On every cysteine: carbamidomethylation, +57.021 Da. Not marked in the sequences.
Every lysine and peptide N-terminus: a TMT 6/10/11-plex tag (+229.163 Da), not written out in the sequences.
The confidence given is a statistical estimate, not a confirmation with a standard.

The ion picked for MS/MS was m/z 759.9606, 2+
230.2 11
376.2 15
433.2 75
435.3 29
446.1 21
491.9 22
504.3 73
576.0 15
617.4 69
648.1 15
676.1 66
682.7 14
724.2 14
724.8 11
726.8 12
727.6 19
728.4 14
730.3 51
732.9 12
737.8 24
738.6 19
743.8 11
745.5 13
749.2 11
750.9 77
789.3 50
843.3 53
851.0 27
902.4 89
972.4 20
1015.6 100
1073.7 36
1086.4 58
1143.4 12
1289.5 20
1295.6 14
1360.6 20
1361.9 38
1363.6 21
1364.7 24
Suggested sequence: SETELLLAGK
Certainty: very strong
Mods: only the fixed ones
Formula: C62[13C]8H121N13[15N]2O21
Calculated monoisotopic mass: 1517.9071 Da
Precursor mass error: -0.3 ppm
Intensity explained: 68%
Bonds covered: 8 of 9
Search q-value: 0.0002
Source protein: Diacylglycerol kinase delta (Dgkd, E9PUQ8)
Order not shown by the fragments: S1-E2
Labelled peaks:
y1 376.2
y2 433.2
b2 446.1
y3 504.3
y4 617.4
a4 648.1
b4 676.1
y5 730.3
parent-18(2+) 750.9
b5 789.3
y6 843.3
b6 902.4
y7 972.4
b7 1015.6
y8 1073.7
b8 1086.4
b9 1143.4

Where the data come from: The sample under study is from Mus musculus. enzyme=trypsin. Note that fragmentation was by CID. Fragments were measured at unit resolution, so match them within 0.5 m/z.